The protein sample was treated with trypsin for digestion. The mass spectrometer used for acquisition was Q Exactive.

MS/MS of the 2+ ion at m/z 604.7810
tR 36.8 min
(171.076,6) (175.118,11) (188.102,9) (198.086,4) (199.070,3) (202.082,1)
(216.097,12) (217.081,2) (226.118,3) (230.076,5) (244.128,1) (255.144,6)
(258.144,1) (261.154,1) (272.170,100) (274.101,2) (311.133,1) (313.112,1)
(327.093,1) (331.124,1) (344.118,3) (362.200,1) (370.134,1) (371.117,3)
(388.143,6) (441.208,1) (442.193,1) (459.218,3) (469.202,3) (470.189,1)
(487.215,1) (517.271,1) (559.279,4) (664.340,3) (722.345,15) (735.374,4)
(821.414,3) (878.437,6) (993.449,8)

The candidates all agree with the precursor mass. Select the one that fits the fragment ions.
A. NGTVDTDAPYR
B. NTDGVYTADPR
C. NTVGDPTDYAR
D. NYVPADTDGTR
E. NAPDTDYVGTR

Answer: B (NTDGVYTADPR). Per candidate, the matched b and y ions number 3 for A, 11 for B, 5 for C, 1 for D and 1 for E.

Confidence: confident, 99%
What each peak is: 175.118 [y_1], 272.170 [y_2], 559.279 [y_5], 722.345 [y_6], 821.414 [y_7], 878.437 [y_8], 993.449 [y_9], 216.097 [b_2], 331.124 [b_3], 388.143 [b_4], 487.215 [b_5], 255.144 [y_2-NH3], 441.208 [y_4-NH3], 198.086 [b_2-H2O], 199.070 [b_2-NH3], 313.112 [b_3-H2O], 370.134 [b_4-H2O], 371.117 [b_4-NH3], 469.202 [b_5-H2O], 470.189 [b_5-NH3], 188.102 [a_2], 459.218 [a_5], 217.081 [internal TD], 274.101 [internal TDG]